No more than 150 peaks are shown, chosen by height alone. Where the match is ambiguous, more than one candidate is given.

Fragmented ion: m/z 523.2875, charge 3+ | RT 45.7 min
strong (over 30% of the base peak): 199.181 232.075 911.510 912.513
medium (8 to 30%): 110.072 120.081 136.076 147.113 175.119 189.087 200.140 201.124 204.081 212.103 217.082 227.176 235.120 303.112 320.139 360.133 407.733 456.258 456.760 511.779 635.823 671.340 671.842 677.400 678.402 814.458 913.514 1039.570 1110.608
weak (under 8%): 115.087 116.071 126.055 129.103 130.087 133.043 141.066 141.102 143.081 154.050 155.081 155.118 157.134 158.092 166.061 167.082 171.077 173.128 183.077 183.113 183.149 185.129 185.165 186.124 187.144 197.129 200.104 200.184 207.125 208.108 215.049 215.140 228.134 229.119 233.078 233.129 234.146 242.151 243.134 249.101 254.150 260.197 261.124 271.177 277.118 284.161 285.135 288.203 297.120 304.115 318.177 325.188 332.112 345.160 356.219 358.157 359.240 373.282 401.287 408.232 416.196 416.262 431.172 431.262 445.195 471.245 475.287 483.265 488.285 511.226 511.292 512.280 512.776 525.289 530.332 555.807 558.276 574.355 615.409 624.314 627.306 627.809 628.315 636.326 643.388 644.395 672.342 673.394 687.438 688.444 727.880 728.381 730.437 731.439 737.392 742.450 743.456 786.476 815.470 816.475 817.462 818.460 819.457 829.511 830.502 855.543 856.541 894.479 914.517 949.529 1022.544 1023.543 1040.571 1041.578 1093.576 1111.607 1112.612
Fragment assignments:
y1 +R 175.119
y2 +I 288.203
y3 +L 401.287
y4 +E 530.332
y5 +F 677.400
y6 +H 814.458
y6++ 407.733
y7 +P 911.510
y7++ 456.258
y8 +Q 1039.570
y9 +A 1110.608
y9++ 555.807
y10++ +C[+57.0215] 635.823
y11++ +A 671.340
y12++ +L 727.880
b2 +IL 227.176
y1-NH3 158.092
y2-NH3 271.177
y7-NH3 894.479
y8-NH3 1022.544
y8-NH3++ 511.779
y9-NH3 1093.576
y10-NH3++ 627.306
a2 199.181
LA-CO internal 157.134
LA internal 185.129
AQ internal 200.104
AC[+57.0215]-CO internal 204.081
PH-CO internal 207.125
EL-CO internal 215.140
AC[+57.0215] internal 232.075
PH internal 235.120
EL internal 243.134
FE internal 277.118
HF internal 285.135
AC[+57.0215]A internal 303.112
LAC[+57.0215] internal 345.160
ELI internal 356.219
C[+57.0215]AQ internal 360.133
LAC[+57.0215]A internal 416.196
AC[+57.0215]AQ internal 431.172
PHFEL internal 624.314
imm(H) 110.072
imm(F) 120.081
imm(C(cam)) 133.043
a2 iso1 200.184
AC[+57.0215] internal iso1 233.078
AC[+57.0215]A internal iso1 304.115
y6++ iso1 408.232
y7++ iso1 456.760
y8-NH3++ iso1 512.280
y10-NH3++ iso1 627.809
y10-NH3++ iso2 628.315
y10++ iso1 636.326
y11++ iso1 671.842
y11++ iso2 672.342
y5 iso1 678.402
y12++ iso1 728.381
y7 iso1 912.513
y7 iso2 913.514
y7 iso3 914.517
y8-NH3 iso1 1023.543
y8 iso1 1040.571
y8 iso2 1041.578
y9 iso1 1111.607
y9 iso2 1112.612
First choice: ILAC[+57.0215]AQPHFELIR, almost certain
Modified residues: carbamidomethylation on C4
Explained intensity: 66%
Bonds covered: 12 of 12
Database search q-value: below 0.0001

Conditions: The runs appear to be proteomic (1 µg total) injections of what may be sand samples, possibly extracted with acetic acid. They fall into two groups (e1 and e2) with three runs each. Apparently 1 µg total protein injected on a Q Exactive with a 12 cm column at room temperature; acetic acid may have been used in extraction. Proteins were digested with trypsin. Fragmentation | HCD.